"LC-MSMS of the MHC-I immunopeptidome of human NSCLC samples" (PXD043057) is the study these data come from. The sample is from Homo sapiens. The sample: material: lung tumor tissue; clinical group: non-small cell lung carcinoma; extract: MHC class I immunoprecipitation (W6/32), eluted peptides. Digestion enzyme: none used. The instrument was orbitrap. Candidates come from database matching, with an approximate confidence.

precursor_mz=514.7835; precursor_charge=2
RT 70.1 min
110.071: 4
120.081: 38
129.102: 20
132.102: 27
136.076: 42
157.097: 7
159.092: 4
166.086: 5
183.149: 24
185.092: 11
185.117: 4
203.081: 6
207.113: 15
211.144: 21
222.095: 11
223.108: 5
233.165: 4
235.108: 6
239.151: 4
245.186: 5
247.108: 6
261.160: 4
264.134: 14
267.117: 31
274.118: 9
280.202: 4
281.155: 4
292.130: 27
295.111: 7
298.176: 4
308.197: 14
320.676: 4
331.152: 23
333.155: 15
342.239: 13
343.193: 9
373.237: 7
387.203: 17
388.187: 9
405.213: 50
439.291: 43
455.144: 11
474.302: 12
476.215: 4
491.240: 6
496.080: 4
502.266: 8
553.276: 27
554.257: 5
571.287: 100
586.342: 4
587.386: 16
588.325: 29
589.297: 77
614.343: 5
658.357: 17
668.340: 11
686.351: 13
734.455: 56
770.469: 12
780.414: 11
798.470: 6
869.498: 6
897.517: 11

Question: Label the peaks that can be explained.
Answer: 132.102 [y1 +L], 474.302 [y4 +VRS], 587.386 [y5 +I], 734.455 [y6 +F], 897.517 [y7 +Y], 295.111 [b2 +MY], 267.117 [a2], 120.081 [imm. F], 136.076 [imm. Y]

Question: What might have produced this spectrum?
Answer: MYFIVRSL
Conf.: 99%
Other contenders: none close
Another precursor seems to contribute: QYLPSPPLL, charge 2, m/z 514.29; its peaks: 245.186 [y2], 292.130 [b2], 342.239 [y3], 405.213 [b3], 439.291 [y4], 502.266 [b4], 589.297 [b5], 686.351 [b6]